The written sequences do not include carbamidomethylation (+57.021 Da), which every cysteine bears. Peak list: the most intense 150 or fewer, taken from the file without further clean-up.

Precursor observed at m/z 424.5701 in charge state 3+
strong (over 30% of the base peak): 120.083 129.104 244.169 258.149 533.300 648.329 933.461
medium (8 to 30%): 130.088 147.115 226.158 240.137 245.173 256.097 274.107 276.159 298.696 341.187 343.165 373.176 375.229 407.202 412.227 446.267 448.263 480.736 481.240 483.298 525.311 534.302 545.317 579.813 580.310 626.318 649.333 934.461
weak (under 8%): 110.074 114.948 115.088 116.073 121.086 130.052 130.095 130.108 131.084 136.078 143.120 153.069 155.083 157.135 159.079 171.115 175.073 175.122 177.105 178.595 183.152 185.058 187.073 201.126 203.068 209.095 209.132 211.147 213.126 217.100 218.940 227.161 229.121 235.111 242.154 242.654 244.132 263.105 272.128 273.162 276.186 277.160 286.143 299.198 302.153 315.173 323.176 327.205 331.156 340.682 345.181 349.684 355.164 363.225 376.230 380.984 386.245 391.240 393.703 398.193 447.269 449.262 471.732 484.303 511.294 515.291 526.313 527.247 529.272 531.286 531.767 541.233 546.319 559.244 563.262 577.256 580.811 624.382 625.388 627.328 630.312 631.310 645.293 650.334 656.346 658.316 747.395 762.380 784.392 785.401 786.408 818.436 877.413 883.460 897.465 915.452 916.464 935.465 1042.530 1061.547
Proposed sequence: LPKDAVDSAVEK
Conf.: 99%
Calculated mass: 1270.6769 Da; Mass error: +9.1 ppm; Matched intensity: 50%; Cleavages seen: 11 of 11; Species: Homo sapiens; Residues the ladder does not order: none
What each peak is: 129.104 y1-H2O, 130.088 y1-NH3, 147.115 y1, 183.152 a2, 211.147 b2, 256.097 internal-DSA-H2O, 258.149 y2-H2O, 274.107 internal-DSA, 276.159 y2, 277.160 y2+i, 286.143 internal-DAV, 315.173 internal-KDA, 341.187 internal-PKD, 373.176 internal-AVDS, 375.229 y3, 376.230 y3+i, 412.227 internal-PKDA, 446.267 y4, 447.269 y4+i, 511.294 internal-PKDAV, 515.291 y5-H2O, 525.311 b5, 526.313 b5+i, 531.286 y10(2+), 533.300 y5, 534.302 y5+i, 579.813 y11(2+), 580.310 y11(2+)+i, 580.811 y11(2+)+2i, 624.382 b6, 625.388 b6+i, 630.312 y6-H2O, 631.310 y6-H2O+i, 648.329 y6, 649.333 y6+i, 650.334 y6+2i, 747.395 y7, 818.436 y8, 915.452 y9-H2O, 933.461 y9, 934.461 y9+i, 935.465 y9+2i

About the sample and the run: Origin (species): Homo sapiens. Tandem mass spectra were obtained by HCD.